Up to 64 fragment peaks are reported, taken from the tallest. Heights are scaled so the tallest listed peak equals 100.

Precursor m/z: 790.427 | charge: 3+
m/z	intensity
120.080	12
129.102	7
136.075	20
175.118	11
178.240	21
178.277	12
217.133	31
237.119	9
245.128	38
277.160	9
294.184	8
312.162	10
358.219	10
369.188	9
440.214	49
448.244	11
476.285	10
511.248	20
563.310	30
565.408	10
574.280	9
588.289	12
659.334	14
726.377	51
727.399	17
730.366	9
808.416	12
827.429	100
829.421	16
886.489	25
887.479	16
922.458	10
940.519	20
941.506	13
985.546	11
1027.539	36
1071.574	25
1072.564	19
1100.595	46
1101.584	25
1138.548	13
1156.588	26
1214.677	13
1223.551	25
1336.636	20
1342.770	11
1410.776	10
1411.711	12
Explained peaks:
175.118: y1 +R
476.285: y4 +SIT
563.310: y5 +S
726.377: y6 +Y
827.429: y7 +T
940.519: y8 +I
1027.539: y9 +S
1156.588: y10 +E
1072.564: y19++
565.408: b5
1100.595: b10
120.080: imm F
136.075: imm Y
Sequences that fit:
1. KPILLFDASDIESITYSSITR (0.99)
Mods: none; Intensity explained: 41%; Bond coverage: 11 of 20; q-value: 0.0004; Precursor neutral mass: 2368.259 Da; Stretches of unproven order: K1-P2, F6-D10, S18-T20

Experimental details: Experimental condition: organism: Saccharomyces cerevisiae. Proteins were cut into peptides with trypsin. Fragmentation type: HCD.